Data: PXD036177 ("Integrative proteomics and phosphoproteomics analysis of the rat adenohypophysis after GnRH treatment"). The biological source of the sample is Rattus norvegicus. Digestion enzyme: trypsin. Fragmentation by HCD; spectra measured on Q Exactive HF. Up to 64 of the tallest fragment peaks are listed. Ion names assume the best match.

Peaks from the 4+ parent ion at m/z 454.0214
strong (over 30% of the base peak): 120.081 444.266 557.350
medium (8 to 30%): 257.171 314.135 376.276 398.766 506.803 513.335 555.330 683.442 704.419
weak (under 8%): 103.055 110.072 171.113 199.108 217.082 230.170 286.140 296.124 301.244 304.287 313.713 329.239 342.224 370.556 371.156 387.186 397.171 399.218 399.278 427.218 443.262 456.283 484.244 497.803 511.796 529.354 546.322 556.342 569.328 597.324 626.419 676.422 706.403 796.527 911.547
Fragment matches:
110.072	imm. H
120.081	imm. F
171.113	IG internal
199.108	PT internal
217.082	TD internal
230.170	tag ion
257.171	y2 2+
286.140	DIG internal
296.124	PTD-H2O internal
301.244	a1
313.713	y3 2+
314.135	PTD internal
329.239	b1
342.224	y4 2+
370.556	y8 3+
376.276	y1
387.186	TDIG internal
398.766	y5 2+
427.218	PTDI internal
444.266	b2
456.283	y6 2+
484.244	PTDIG internal
497.803	y7-H2O 2+
506.803	y7 2+
513.335	y2
529.354	a3
546.322	y8-H2O 2+
555.330	y8 2+
557.350	b3
597.324	PTDIGL internal
626.419	y3
676.422	a4
683.442	y4
704.419	b4
796.527	y5
911.547	y6
Peptide candidates:
  (tmt)-VDLFPTDIGLHK(tmt) - 99%
Modifications: a TMT 6/10/11-plex tag on the N-terminus and a TMT 6/10/11-plex tag on K12
Calculated mass: 1812.0551 Da
Error: +0.8 ppm
Matched intensity: 93%
Bond coverage: 11 of 11
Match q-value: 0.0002
Protein match: Protein-glutamine gamma-glutamyltransferase 2 (Tgm2, Q9WVJ6)
Residues: 651-662
Organism: Rattus norvegicus
Observed mass: 1812.056 Da